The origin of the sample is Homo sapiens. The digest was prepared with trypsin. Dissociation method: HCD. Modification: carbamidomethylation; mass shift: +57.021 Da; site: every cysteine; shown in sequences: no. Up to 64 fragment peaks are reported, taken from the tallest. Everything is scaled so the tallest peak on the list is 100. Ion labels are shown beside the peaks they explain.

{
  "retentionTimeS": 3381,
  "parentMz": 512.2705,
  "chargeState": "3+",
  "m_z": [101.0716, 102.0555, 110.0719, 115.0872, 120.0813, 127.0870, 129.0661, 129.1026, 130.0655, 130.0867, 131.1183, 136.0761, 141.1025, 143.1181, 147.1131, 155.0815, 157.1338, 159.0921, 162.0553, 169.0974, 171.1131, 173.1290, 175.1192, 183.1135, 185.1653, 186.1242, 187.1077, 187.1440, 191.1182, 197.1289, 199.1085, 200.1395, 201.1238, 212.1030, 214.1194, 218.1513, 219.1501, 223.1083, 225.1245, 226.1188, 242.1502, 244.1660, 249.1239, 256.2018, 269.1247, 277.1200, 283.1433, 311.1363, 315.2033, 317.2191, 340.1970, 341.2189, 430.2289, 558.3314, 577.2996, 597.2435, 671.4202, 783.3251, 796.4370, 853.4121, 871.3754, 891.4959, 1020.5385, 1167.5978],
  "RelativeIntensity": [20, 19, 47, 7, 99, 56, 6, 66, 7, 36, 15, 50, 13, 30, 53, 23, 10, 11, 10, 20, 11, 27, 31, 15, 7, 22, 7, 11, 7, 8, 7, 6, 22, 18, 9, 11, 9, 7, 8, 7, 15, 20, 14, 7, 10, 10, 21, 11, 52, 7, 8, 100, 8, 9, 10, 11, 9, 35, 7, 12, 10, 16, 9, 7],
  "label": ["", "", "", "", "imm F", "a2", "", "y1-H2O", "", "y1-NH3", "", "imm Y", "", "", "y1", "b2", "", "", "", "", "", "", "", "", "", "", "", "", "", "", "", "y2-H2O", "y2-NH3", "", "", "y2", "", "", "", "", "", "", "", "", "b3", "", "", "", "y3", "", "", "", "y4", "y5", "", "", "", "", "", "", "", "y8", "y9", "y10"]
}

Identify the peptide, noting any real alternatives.
GPNVFQ[Deamidated]GYLKDPAK
Reliability: 0.98

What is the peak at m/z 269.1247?
That's b3 at m/z 269.1247, in other words the first 3 residues (GPN), charge 1+.

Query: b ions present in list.
b2 and b3.

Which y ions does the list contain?
y1, y2, y3, y4, y5, y8, y9 and y10.